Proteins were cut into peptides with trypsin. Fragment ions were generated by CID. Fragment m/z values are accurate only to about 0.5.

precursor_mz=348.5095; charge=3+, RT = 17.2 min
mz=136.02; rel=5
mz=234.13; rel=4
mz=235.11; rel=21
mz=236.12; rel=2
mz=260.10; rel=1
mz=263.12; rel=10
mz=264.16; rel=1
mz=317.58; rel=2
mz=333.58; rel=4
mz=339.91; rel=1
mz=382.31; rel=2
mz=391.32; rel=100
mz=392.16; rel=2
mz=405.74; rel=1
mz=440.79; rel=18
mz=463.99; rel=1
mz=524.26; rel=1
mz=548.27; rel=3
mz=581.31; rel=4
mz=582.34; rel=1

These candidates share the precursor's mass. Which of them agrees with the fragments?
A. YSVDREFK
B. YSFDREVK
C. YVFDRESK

C, which is YVFDRESK. Matched ions (b and y): 1 for A, 1 for B and 7 for C.

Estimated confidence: confident, 99%
Explained peaks: y2 = 234.13; a2 = 235.11; b2 or b4^2 = 263.12; y5^2 = 317.58; y6^2 = 391.32